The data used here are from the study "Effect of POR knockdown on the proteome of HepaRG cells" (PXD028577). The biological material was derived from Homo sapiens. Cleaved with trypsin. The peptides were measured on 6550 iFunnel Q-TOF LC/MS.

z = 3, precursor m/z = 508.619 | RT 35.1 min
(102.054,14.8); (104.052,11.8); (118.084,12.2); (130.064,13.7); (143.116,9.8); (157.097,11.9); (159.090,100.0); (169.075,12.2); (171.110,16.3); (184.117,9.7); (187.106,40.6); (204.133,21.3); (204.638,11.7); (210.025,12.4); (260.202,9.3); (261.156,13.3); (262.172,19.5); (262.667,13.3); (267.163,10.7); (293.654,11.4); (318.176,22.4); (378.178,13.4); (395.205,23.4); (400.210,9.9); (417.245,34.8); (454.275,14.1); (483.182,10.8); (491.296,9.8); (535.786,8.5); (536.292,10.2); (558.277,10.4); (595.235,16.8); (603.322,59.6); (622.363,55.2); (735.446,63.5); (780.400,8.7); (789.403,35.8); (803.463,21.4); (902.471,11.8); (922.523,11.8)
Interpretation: RLPSPALWWVNGK
Match confidence: 99%
Chemical formula: C73H110N20O16; Monoisotopic mass: 1522.8409 Da; Share of listed intensity explained: 64%; Bond coverage: 7 of 12; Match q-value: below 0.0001; Residues whose order the peaks leave open: R1-S4, P5-A6, G12-K13
Fragment assignments:
204.133	y2
318.176	y3
417.245	y4
603.322	y5
789.403	y6
395.205	y6(2+)
902.471	y7
535.786	y9(2+)
454.275	b4
622.363	b6
735.446	b7
187.106	y2-17
400.210	y4-17
293.654	y5-17(2+)
267.163	b5-18(2+)
159.090	imm W
536.292	y9(2+) iso1